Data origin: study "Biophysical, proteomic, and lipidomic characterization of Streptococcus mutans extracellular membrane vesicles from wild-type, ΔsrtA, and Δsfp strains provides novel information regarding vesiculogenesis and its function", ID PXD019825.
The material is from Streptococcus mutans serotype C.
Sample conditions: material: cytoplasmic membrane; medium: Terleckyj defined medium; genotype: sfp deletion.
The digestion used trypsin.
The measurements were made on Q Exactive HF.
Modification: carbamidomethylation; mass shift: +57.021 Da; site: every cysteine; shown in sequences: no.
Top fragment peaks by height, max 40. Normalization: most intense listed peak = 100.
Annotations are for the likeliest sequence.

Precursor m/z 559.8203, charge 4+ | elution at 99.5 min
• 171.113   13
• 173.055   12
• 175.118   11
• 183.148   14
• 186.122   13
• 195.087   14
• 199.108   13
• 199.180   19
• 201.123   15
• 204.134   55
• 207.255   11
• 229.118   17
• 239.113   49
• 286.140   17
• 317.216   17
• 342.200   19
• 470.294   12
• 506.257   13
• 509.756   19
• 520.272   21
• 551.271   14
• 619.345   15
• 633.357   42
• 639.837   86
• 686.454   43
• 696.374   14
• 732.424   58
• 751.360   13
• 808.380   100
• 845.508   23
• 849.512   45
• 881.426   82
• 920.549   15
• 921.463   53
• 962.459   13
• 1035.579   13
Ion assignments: 204.134 [y2 +GK]; 317.216 [y3 +I]; 686.454 [y6 +KLQ]; 849.512 [y7 +Y]; 920.549 [y8 +A]; 1035.579 [y9 +D]; 639.837 [y12²⁺ +GDA]; 696.374 [y13²⁺ +L]; 520.272 [b4]; 633.357 [b5 +L]; 732.424 [b6 +V]; 845.508 [b7 +L]; 186.122 [y2-H2O]; 171.113 [internal LG]; 173.055 [internal GD]; 201.123 [internal DI-CO]; 229.118 [internal DI]; 286.140 [internal LGD]; 342.200 [internal DIL]; 470.294 [internal KDIL]
Putative IDs: {"YKDILVLLGDADAYKLQIGK": "99%"}
Modified residues: none
Elemental formula: C104H170N24O30
Precursor mass error: +0.3 ppm
Matched intensity: 55%
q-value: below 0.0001
Source protein: ATP-dependent helicase/deoxyribonuclease subunit B (rexB, Q8DT75)
Organism: Streptococcus mutans
Precursor neutral mass: 2235.252 Da